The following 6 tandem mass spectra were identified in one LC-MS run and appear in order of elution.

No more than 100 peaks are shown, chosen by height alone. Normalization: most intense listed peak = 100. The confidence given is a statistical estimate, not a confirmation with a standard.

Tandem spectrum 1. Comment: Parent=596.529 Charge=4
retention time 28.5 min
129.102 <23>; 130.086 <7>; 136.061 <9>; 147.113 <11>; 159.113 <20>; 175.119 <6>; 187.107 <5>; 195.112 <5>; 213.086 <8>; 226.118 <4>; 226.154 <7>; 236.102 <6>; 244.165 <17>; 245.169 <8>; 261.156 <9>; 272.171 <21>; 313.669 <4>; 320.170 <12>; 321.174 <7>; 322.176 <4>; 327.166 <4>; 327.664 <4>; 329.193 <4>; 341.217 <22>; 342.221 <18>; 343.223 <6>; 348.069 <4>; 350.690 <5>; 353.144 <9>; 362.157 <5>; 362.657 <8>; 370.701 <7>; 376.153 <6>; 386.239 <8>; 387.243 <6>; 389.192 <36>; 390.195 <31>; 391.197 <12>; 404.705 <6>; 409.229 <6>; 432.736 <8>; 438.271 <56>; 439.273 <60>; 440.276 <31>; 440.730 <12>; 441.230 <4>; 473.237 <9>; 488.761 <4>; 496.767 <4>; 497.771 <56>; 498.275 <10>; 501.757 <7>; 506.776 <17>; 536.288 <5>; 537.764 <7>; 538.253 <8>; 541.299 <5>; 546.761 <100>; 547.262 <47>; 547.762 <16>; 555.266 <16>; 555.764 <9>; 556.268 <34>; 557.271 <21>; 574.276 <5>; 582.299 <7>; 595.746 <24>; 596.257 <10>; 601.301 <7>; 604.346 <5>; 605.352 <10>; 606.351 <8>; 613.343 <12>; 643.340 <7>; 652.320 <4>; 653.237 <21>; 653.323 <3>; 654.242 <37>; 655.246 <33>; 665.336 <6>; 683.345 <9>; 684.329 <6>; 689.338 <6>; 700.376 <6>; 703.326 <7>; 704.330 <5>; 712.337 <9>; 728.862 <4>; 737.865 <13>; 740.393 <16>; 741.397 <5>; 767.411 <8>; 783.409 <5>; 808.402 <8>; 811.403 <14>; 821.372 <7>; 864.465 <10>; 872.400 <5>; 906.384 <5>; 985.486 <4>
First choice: VGGRPDTQPPASHLC[Carbamidomethyl]RT[Phospho]PDNK (probable, 95%)
Calculated monoisotopic mass: 2382.0900 Da; Observed mass: 2382.087 Da
Fragment matches: 147.113 = y1; 261.156 = y2; 473.237 = y4; 654.242 = y5; 582.299 = b6; 683.345 = b7; 811.403 = b8; 130.086 = y1-17; 556.268 = y5-98; 872.400 = y7-98; 985.486 = y8-98; 689.338 = y12-98^2+; 737.865 = y13-98^2+; 665.336 = b7-18; 129.102 = a2; 783.409 = a8; 557.271 = y5-98 isotope

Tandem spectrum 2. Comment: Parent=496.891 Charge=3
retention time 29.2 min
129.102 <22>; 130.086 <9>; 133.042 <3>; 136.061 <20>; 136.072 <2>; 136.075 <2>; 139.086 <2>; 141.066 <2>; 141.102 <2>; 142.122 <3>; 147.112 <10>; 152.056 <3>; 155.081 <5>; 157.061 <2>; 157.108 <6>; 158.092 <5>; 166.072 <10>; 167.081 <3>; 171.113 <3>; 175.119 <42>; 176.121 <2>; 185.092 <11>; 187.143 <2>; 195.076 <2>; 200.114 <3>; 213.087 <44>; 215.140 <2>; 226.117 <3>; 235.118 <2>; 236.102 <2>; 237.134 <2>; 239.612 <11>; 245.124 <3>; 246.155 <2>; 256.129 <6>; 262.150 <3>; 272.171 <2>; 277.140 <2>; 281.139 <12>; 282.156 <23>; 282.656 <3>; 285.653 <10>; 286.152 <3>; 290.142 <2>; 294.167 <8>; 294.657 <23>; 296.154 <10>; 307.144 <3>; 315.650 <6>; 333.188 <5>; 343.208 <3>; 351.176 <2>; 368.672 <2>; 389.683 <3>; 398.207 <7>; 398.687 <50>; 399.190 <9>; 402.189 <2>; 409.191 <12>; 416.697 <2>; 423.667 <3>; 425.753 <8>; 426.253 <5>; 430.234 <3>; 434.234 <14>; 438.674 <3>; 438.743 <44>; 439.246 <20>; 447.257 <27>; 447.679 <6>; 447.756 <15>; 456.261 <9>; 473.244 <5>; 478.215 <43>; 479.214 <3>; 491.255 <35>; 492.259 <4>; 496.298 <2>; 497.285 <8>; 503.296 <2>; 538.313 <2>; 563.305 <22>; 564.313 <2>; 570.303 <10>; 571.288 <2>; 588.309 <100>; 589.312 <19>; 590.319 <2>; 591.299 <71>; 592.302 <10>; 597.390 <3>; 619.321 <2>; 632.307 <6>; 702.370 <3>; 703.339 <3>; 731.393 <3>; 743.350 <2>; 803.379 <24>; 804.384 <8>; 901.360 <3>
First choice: RHDS[Phospho]LPDPGTASR (confident, 99%)
Calculated monoisotopic mass: 1487.6518 Da; Observed mass: 1487.651 Da
Fragment matches: 175.119 = y1; 262.150 = y2; 333.188 = y3; 434.234 = y4; 491.255 = y5; 588.309 = y6; 294.657 = y6^2+; 703.339 = y7; 294.167 = b2; 409.191 = b3; 901.360 = b7; 157.108 = y1-18; 158.092 = y1-17; 245.124 = y2-17; 473.244 = y5-18; 570.303 = y6-18; 571.288 = y6-17; 285.653 = y6-18^2+; 277.140 = b2-17; 478.215 = b4-98; 239.612 = b4-98^2+; 591.299 = b5-98; 296.154 = b5-98^2+; 803.379 = b7-98; 402.189 = b7-98^2+; 155.081 = int PG; 185.092 = int PD-28; 213.087 = int PD; 256.129 = int PGT; 176.121 = y1 isotope; 286.152 = y6-18^2+ isotope; 479.214 = b4-98 isotope; 492.259 = y5 isotope; 589.312 = y6 isotope; 590.319 = y6 2nd isotope; 592.302 = b5-98 isotope; 804.384 = b7-98 isotope

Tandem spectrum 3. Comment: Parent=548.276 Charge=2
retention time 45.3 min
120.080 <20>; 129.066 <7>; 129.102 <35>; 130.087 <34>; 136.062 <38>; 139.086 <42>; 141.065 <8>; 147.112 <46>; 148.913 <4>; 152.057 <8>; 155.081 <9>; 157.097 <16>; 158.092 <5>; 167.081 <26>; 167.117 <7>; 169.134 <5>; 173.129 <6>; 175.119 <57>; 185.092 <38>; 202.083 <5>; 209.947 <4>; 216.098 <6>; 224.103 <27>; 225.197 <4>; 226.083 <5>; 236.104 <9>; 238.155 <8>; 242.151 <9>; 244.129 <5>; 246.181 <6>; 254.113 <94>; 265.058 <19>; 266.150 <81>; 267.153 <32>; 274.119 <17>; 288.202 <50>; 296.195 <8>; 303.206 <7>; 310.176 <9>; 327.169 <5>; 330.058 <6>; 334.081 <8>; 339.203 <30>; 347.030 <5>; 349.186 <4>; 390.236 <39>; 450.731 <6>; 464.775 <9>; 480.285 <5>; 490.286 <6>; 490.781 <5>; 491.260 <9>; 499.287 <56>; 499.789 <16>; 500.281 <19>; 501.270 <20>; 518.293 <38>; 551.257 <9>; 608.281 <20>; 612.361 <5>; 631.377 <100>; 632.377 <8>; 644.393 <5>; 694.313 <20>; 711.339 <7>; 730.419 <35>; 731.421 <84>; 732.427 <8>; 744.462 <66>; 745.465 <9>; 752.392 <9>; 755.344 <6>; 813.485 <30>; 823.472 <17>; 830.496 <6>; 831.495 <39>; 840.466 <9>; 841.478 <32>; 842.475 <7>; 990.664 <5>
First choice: S[Phospho]PSLLQSGVK (confident, 99%)
Calculated monoisotopic mass: 1094.5373 Da; Observed mass: 1094.537 Da
Fragment matches: 147.112 = y1; 246.181 = y2; 303.206 = y3; 390.236 = y4; 518.293 = y5; 631.377 = y6; 744.462 = y7; 831.495 = y8; 464.775 = y9^2+; 265.058 = b2; 129.102 = y1-18; 130.087 = y1-17; 500.281 = y5-18; 501.270 = y5-17; 813.485 = y8-18; 167.081 = b2-98; 254.113 = b3-98; 334.081 = b3-18; 480.285 = b5-98; 752.392 = b8-98; 499.287 = precursor-98^2+; 157.097 = int GV; 185.092 = int PS; 216.098 = int QS; 242.151 = int LQ; 244.129 = int SGV; 499.789 = precursor-98^2+ isotope; 632.377 = y6 isotope; 745.465 = y7 isotope

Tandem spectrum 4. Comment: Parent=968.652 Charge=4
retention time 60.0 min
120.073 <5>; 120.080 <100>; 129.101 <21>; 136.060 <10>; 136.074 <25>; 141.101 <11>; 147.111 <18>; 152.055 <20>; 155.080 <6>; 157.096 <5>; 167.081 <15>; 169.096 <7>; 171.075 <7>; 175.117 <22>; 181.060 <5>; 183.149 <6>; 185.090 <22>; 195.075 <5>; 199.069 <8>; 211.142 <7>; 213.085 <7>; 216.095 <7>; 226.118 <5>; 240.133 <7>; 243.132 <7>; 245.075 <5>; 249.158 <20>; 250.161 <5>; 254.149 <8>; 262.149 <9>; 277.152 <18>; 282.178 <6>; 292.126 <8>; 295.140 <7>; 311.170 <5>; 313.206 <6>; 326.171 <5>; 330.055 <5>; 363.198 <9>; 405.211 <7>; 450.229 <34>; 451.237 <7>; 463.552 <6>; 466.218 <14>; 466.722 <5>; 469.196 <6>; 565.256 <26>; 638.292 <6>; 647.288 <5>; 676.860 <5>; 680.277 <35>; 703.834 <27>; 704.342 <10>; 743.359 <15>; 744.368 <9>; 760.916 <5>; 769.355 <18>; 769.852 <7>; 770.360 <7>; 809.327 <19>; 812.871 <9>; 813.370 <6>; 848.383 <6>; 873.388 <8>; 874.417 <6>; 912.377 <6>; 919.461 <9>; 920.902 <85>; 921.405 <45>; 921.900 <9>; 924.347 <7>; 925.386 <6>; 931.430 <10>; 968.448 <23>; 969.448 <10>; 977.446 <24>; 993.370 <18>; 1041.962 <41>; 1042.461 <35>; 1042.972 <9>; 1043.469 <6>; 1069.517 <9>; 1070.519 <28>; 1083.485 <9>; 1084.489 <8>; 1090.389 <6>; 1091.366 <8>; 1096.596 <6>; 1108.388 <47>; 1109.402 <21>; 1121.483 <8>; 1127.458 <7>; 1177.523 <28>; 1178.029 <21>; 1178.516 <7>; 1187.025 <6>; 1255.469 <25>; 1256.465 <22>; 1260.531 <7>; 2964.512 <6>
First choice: RREPGGYDSSSTLMSSELETTSFFDS[Phospho]DEDDSTSR (probable, 95%)
Calculated monoisotopic mass: 3870.5687 Da; Observed mass: 3870.579 Da
Fragment matches: 175.117 = y1; 262.149 = y2; 363.198 = y3; 450.229 = y4; 565.256 = y5; 680.277 = y6; 809.327 = y7; 924.347 = y8; 1091.366 = y9; 313.206 = b2; 931.430 = b8; 466.218 = b8^2+; 647.288 = b12^2+; 703.834 = b13^2+; 769.355 = b14^2+; 812.871 = b15^2+; 920.902 = b17^2+; 977.446 = b18^2+; 1041.962 = b19^2+; 993.370 = y9-98; 1108.388 = y10-98; 1255.469 = y11-98; 638.292 = b12-18^2+; 912.377 = b17-17^2+; 1083.485 = b20-18^2+; 1177.523 = b22-18^2+; 155.080 = int PG; 243.132 = int EL; 245.075 = int DE; 295.140 = int FF; 120.080 = imm(F); 136.074 = imm(Y); 466.722 = b8^2+ isotope; 769.852 = b14^2+ isotope; 770.360 = b14^2+ 2nd isotope; 813.370 = b15^2+ isotope; 921.405 = b17^2+ isotope; 921.900 = b17^2+ 2nd isotope; 1042.461 = b19^2+ isotope; 1042.972 = b19^2+ 2nd isotope; 1043.469 = b19^2+ 3rd isotope; 1178.029 = b22-18^2+ isotope; 1256.465 = y11-98 isotope

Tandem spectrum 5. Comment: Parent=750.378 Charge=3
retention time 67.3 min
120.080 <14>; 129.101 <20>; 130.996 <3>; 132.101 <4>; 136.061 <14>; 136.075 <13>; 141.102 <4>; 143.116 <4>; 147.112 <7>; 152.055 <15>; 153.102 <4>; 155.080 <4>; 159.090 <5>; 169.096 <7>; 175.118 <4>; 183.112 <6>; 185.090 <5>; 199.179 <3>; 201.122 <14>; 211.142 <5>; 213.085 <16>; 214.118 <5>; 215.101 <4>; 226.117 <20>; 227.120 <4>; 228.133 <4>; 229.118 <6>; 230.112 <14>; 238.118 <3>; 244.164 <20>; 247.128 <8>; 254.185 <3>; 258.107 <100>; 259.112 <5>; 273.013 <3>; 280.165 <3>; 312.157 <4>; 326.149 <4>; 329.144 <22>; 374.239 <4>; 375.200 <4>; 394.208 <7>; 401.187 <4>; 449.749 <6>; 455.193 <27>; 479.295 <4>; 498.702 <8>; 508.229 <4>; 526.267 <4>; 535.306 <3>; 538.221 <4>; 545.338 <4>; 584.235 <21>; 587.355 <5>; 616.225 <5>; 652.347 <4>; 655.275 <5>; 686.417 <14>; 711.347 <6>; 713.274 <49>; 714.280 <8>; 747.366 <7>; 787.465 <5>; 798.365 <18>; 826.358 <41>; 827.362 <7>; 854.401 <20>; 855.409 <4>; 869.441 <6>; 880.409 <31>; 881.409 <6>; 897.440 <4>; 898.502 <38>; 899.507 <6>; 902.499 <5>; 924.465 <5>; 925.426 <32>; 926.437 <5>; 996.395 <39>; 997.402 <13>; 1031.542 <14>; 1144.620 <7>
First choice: APSFSVSAPQVS[Phospho]IPDVNVNLK (probable, 85%)
Calculated monoisotopic mass: 2248.1141 Da; Observed mass: 2248.112 Da
Fragment matches: 147.112 = y1; 374.239 = y3; 587.355 = y5; 686.417 = y6; 898.502 = y8; 449.749 = y8^2+; 169.096 = b2; 747.366 = b8; 129.101 = y1-18; 238.118 = b3-18; 141.102 = a2; 228.133 = a3; 120.080 = imm(F); 899.507 = y8 isotope

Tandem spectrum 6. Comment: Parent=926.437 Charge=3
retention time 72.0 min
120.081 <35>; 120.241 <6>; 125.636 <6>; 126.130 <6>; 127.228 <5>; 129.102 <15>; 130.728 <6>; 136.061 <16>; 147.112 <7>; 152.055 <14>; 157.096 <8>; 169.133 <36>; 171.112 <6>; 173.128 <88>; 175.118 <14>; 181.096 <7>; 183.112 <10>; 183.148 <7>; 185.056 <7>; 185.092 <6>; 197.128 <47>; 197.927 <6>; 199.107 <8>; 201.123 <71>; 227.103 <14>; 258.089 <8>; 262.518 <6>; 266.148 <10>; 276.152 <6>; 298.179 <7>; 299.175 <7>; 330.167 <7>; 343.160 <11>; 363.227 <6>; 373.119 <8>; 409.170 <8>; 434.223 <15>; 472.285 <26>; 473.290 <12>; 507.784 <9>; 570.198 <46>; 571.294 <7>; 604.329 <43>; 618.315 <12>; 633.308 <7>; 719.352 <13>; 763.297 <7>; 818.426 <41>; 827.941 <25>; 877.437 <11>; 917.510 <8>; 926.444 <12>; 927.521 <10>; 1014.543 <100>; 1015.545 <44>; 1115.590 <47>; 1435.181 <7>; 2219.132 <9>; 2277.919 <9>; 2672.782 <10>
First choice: SLEPC[Carbamidomethyl]DNT[Phospho]PIIDNITPVVDGISAEK (probable, 90%)
Calculated monoisotopic mass: 2776.2878 Da; Observed mass: 2776.289 Da
Fragment matches: 147.112 = y1; 276.152 = y2; 434.223 = y4; 604.329 = y6; 719.352 = y7; 818.426 = y8; 1014.543 = y10; 507.784 = y10^2+; 1115.590 = y11; 201.123 = b2; 330.167 = b3; 129.102 = y1-18; 183.112 = b2-18; 173.128 = a2; 169.133 = int PV-28; 171.112 = int GI; 181.096 = int TP-18; 197.128 = int PV; 199.107 = int TP; 227.103 = int EP; 258.089 = int PC[Carbamidomethyl]; 343.160 = int IDN; 373.119 = int PC[Carbamidomethyl]D; 1015.545 = y10 isotope

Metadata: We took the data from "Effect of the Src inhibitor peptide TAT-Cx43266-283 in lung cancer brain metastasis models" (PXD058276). Species of origin: Mus musculus. The study tests whether the Src inhibitor peptide TAT-Cx43266-283 acts against lung cancer brain metastasis, using cancer stem cells from the murine LLC lung cancer line in vitro and as intracranial implants in immunocompetent mice. Phosphoproteomics of cells or brain tumour tissue was used to find signalling pathways changed by the peptide. Lysis in 8 M urea/HEPES with phosphatase inhibitors, reduction with DTT, alkylation with iodoacetamide, immobilized trypsin digestion, AssayMAP Bravo desalting and TiO2 phosphopeptide enrichment; LC-MS/MS on a Q Exactive. Conditions of this sample: extract: phosphopeptides (titanium dioxide enrichment). Proteins were digested with trypsin. Acquisition instrument: Q Exactive.